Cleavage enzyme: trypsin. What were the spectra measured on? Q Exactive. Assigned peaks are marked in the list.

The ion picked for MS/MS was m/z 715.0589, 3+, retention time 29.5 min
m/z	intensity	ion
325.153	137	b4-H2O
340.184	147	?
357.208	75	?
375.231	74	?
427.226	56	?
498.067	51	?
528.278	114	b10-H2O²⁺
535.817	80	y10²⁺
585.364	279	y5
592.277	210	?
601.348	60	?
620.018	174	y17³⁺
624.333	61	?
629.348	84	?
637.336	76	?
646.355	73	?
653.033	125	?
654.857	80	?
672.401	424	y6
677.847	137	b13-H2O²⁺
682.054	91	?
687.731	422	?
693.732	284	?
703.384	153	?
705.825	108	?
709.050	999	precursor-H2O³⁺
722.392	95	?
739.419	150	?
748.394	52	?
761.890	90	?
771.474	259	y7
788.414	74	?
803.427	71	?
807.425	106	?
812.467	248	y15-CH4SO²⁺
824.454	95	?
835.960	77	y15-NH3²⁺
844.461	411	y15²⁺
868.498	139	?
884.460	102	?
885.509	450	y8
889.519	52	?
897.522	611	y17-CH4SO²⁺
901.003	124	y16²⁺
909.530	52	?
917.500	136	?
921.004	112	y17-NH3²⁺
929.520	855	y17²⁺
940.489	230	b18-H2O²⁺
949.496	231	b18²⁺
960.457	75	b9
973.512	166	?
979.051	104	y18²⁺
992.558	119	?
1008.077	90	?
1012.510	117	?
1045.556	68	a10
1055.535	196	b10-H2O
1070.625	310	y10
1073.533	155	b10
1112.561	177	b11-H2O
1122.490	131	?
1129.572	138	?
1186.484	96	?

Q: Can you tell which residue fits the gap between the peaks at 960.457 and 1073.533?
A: The residue mass of leucine or isoleucine (L/I) is 113.084, which matches the gap of 113.076.

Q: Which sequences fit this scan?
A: EGVGLNM(ox)RSIGKNVSPIEVK
Estimated probability: 99%
Close rivals: n/a